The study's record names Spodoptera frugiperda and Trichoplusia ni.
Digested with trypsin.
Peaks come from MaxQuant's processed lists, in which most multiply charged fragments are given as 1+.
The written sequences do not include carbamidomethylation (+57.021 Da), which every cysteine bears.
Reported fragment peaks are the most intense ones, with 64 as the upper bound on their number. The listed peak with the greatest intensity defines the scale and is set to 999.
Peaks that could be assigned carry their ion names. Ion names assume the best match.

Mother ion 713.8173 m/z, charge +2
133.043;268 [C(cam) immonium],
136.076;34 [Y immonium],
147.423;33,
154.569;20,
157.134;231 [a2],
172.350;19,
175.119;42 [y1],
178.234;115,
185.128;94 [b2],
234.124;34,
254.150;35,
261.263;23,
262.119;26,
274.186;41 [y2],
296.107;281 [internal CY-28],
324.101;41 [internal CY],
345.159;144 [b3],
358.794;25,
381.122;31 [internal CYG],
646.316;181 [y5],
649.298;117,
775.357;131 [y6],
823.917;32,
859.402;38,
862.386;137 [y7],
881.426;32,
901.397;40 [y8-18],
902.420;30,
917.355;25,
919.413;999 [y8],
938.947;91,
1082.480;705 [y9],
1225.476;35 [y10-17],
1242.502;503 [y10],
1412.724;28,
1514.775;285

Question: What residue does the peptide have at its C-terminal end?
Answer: The residue is arginine (R).

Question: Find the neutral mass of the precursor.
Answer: It comes to 1425.620 Da, via (m/z − 1.00728) × 2.

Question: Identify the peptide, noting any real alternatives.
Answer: AICYGSENEEVR
Confidence in the match: 99%
Close rivals: -

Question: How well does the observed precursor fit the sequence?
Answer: A theoretical m/z of 713.8170 puts the error at +0.4 ppm.

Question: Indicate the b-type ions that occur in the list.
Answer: b2 and b3.